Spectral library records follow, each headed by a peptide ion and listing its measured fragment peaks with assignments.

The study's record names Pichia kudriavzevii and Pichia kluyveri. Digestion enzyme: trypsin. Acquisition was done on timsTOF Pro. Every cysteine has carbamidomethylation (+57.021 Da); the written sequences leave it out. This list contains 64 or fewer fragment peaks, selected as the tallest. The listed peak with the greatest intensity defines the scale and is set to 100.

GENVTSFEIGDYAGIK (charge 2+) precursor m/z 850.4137
[
'270.148','10'
'297.152','9'
'301.112','27' [b3]
'304.163','10'
'315.169','12'
'317.228','10'
'357.139','10'
'372.190','47' [a4]
'382.173','14' [b4-H2O]
'384.194','11'
'388.253','21' [y4]
'400.186','31' [b4]
'408.196','10'
'484.205','20' [b5-NH3]
'501.230','48' [b5]
'548.247','12'
'551.317','19' [y5]
'552.234','11'
'553.232','11'
'570.246','20' [b6-H2O]
'586.314','10'
'588.259','29' [b6]
'596.310','9'
'616.267','10'
'616.302','9'
'618.227','9'
'638.265','13'
'650.821','9' [y12++]
'650.838','10'
'666.344','13' [y6]
'666.375','18'
'667.350','23'
'699.295','15'
'703.809','9'
'711.336','12'
'717.314','15' [b7-H2O]
'720.787','9'
'723.364','94' [y7]
'735.334','26' [b7]
'757.375','12' [y14++]
'773.372','9'
'791.395','13'
'805.383','9'
'818.391','10'
'829.336','17'
'832.911','16'
'836.450','63' [y8]
'841.889','10'
'841.903','10' [parent-NH3++]
'842.407','23'
'846.381','12'
'847.333','10' [b8-NH3]
'864.368','14' [b8]
'864.387','13'
'965.496','100' [y9]
'977.472','23' [b9]
'984.440','10'
'1034.475','9' [b10]
'1112.564','37' [y10]
'1199.591','55' [y11]
'1270.513','10'
'1300.643','32' [y12]
'1300.677','9'
'1301.642','54'
]
Confidence: 99%

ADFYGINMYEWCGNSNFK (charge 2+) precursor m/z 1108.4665
[
'234.125','7'
'334.140','11' [b3]
'408.343','10'
'482.245','10'
'495.244','21'
'497.199','6' [b4]
'502.201','7'
'502.232','27'
'526.235','9'
'534.261','6'
'540.223','7'
'554.225','13' [b5]
'555.236','6'
'564.215','7'
'572.213','10'
'596.308','6'
'623.246','8'
'639.310','19' [a6]
'639.324','9'
'666.323','26' [y6]
'666.342','9'
'667.311','100' [b6]
'672.262','8'
'702.133','11'
'709.209','6'
'737.330','6'
'767.701','9'
'775.310','12' [y12++]
'781.355','12' [b7]
'783.275','6'
'810.345','7'
'826.351','67' [y7]
'845.856','10'
'860.353','8' [y14++]
'860.380','10'
'884.399','8' [a8]
'905.354','9'
'912.391','40' [b8]
'941.927','22'
'942.407','15'
'961.871','10'
'973.343','7'
'986.448','7'
'1012.429','81' [y8]
'1015.443','30' [y16++]
'1015.929','8'
'1053.400','13'
'1073.966','6'
'1075.446','7' [b9]
'1075.473','24'
'1078.921','8'
'1091.945','12'
'1099.465','14' [parent-H2O++]
'1099.504','10'
'1099.959','31' [parent-NH3++]
'1099.991','17'
'1141.478','38' [y9]
'1142.464','13'
'1204.504','26' [b10]
'1205.490','7'
'1304.542','16' [y10]
'1390.571','16' [b11]
'1435.573','7' [y11]
'1561.612','7'
]
Confidence: 99%

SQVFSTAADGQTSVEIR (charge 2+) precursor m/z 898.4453
[
'203.176','15'
'315.164','39' [b3]
'346.172','11'
'417.244','10' [y3]
'434.242','19'
'444.188','12'
'450.206','23'
'460.265','9'
'462.241','24' [b4]
'517.328','13'
'529.263','9' [y10-H2O++]
'531.243','13'
'531.258','12' [b5-H2O]
'550.268','15'
'603.342','25' [y5]
'613.797','9'
'615.280','10'
'617.113','11'
'632.302','27' [b6-H2O]
'648.360','15'
'650.308','28' [b6]
'667.318','13'
'693.847','10'
'694.350','14'
'702.294','19'
'703.342','55' [b7-H2O]
'704.396','37' [y6]
'721.351','30' [b7]
'741.361','11' [y14++]
'774.378','24' [b8-H2O]
'775.370','19' [b8-NH3]
'782.412','10'
'790.904','35' [y15++]
'792.380','10' [b8]
'792.400','11'
'793.420','10'
'805.378','10'
'832.442','12' [y7]
'849.949','11'
'857.423','12'
'871.421','10'
'871.938','13'
'880.454','12'
'880.933','20'
'889.427','18' [parent-H2O++]
'889.462','87' [y8]
'889.510','11'
'889.887','10'
'889.940','19' [parent-NH3++]
'890.478','25'
'907.424','51' [b9]
'1004.509','15' [y9]
'1005.497','33'
'1057.520','19' [y10-H2O]
'1075.539','100' [y10]
'1146.567','14' [y11]
'1146.590','12'
'1176.519','9' [b12-NH3]
'1193.534','12' [b12]
'1247.650','13'
'1334.649','17' [y13]
'1336.663','14'
'1481.701','11' [y14]
'1482.734','17'
]
Confidence: 99%